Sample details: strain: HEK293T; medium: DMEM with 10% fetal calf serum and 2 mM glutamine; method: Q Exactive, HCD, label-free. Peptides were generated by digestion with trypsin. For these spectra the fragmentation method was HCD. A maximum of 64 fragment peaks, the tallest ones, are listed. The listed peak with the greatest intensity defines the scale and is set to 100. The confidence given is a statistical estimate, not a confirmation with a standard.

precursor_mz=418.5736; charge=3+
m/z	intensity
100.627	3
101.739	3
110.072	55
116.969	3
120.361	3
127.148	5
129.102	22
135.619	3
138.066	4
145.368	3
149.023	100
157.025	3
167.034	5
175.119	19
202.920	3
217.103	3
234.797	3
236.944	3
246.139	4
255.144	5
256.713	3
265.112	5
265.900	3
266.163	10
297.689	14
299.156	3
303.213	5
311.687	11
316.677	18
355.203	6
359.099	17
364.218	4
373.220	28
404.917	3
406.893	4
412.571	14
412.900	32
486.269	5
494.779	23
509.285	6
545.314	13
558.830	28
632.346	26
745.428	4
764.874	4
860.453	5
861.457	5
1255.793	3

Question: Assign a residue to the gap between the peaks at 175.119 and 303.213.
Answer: For a gap of 128.094, the match is lysine (K), with residue mass 128.095.

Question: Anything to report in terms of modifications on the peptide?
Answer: No, none to report.

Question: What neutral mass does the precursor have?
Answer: 1252.699 Da, from (m/z − 1.00728) × 3.

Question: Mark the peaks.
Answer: 175.119: y1, 303.213: y2, 545.314: y4, 632.346: y5, 316.677: y5++, 745.428: y6, 373.220: y6++, 860.453: y7, 494.779: y8++, 558.830: y9++, 266.163: b2, 509.285: b4, 255.144: b4++, 311.687: b5++, 355.203: b6++, 364.218: y6-H2O++, 486.269: y8-NH3++, 246.139: b4-H2O++, 412.571: p-H2O+++, 412.900: p-NH3+++, 110.072: imm H, 861.457: y7 isotope

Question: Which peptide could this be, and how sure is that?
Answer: HKKDISQNKR
Conf.: 0.99

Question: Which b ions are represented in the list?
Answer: b2, b4, b5 and b6.

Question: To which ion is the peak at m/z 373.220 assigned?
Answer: m/z 373.220: y6++, the last 6 residues (ISQNKR), charge 2+.

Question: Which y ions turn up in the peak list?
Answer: y1, y2, y4, y5, y6, y7, y8 and y9.